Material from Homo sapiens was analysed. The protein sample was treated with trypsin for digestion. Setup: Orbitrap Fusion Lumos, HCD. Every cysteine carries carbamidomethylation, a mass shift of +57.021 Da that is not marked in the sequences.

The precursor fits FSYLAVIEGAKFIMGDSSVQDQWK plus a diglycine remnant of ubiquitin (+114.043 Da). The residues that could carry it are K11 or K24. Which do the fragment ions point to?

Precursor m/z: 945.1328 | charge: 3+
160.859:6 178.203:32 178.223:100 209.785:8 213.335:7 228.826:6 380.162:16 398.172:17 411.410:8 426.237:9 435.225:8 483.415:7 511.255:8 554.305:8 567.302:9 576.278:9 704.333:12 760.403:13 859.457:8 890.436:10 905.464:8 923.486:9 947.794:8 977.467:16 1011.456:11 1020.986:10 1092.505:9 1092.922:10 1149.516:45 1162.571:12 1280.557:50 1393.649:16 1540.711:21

The modification is assigned to K11: FSYLAVIEGAK[GG]FIMGDSSVQDQWK. Looking at y10+ at 1149.516, y11+ at 1280.557 and y13+ at 1540.711, the match is with K11, not with K24.

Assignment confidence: firm
Explained peaks:
mz,ion
576.278,y4+
704.333,y5+
890.436,y7+
977.467,y8+
1092.505,y9+
1149.516,y10+
1280.557,y11+
1393.649,y12+
1540.711,y13+
398.172,b3+
511.255,b4+
923.486,b8+
380.162,b3-H2O+
435.225,SYLA internal